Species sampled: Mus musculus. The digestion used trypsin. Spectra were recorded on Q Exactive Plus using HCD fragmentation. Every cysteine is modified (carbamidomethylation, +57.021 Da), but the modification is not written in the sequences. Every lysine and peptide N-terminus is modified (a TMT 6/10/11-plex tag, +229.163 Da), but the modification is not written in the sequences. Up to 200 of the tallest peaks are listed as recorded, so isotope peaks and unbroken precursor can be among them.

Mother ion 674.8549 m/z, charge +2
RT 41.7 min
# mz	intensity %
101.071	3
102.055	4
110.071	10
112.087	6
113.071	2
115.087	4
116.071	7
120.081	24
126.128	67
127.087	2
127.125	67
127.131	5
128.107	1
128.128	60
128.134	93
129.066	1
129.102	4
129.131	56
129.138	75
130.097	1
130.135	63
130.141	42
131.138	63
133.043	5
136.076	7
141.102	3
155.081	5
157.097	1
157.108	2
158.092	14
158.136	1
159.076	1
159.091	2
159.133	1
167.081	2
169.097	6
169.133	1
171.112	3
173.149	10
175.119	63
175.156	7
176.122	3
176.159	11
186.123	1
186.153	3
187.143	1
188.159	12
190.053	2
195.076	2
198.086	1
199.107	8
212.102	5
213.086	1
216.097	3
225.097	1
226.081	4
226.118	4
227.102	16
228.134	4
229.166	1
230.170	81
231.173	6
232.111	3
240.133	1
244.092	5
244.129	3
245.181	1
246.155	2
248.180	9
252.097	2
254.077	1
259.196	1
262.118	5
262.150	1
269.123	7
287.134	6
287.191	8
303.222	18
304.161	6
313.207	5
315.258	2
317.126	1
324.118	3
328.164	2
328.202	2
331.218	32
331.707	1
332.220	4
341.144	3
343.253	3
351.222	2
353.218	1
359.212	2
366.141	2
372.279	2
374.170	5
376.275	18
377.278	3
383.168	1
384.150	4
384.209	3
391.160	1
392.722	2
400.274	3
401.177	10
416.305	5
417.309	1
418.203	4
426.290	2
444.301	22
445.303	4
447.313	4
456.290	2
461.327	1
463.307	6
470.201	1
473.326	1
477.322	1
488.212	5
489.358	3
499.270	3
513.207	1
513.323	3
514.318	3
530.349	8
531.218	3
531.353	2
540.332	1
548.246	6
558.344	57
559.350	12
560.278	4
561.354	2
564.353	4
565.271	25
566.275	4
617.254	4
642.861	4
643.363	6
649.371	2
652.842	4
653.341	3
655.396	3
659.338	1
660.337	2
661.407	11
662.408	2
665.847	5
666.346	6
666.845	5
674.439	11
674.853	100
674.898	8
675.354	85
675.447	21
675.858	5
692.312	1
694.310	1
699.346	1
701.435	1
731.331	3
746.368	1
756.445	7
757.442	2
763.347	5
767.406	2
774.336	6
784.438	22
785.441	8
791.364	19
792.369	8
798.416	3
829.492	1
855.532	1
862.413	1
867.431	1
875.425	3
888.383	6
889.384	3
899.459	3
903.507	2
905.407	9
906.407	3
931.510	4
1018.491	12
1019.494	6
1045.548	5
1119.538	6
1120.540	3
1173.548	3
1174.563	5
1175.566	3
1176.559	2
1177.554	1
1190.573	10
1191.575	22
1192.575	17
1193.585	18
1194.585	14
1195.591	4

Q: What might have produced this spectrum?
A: TLNPEFNER
Reliability: very high, 99%
Competing matches: n/a

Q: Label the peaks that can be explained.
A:
y1 +R 175.119
y2 +E 304.161
y3 +N 418.203
y4 +F 565.271
y5 +E 694.310
y6 +P 791.364
y7 +N 905.407
y8 +L 1018.491
b1 +T 331.218
b2 +L 444.301
b3 +N 558.344
b4 +P 655.396
b5 +E 784.438
b6 +F 931.510
b7 +N 1045.548
y1-18 157.108
y1-17 158.092
y2-17 287.134
y3-17 401.177
y4-17 548.246
y6-17 774.336
y7-17 888.383
b2-18 426.290
b3-18 540.332
b5-17 767.406
a1 303.222
a2 416.305
a3 530.349
a5 756.445
a6 903.507
precursor-18^2 665.847
precursor-17^2 666.346
precursor^2 674.853
internal-PE-28 199.107
internal-NP 212.102
internal-NE-28 216.097
internal-NE-18 226.081
internal-PE 227.102
internal-LN 228.134
internal-NE 244.092
internal-FN 262.118
internal-NPE 341.144
internal-PEF 374.170
internal-EFN 391.160
internal-NPEF 488.212
internal-PEFNE 617.254
imm. E 102.055
imm. R-17 112.087
imm. F 120.081
tag ion 230.170
reporter ion 126.128
reporter ion 127.125
reporter ion 127.131
reporter ion 128.128
reporter ion 128.134
reporter ion 129.131
reporter ion 129.138
reporter ion 130.135
reporter ion 130.141
reporter ion 131.138
y1+i 176.122
tag ion+i 231.173
b1+i 332.220
a2+i 417.309
b2+i 445.303
a3+i 531.353
b3+i 559.350
y4+i 566.275
precursor-17^2+i 666.845
precursor^2+i 675.354
precursor^2+2i 675.858
b5+i 785.441
y6+i 792.369
y7-17+i 889.384
y7+i 906.407
y8+i 1019.494

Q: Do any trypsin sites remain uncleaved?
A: The peptide contains none.

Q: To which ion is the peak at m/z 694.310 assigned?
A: The signal at m/z 694.310 corresponds to y5, namely the last 5 residues (EFNER), charge 1+.

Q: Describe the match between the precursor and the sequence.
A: The error is -2.5 ppm, given a calculated m/z of 674.8566.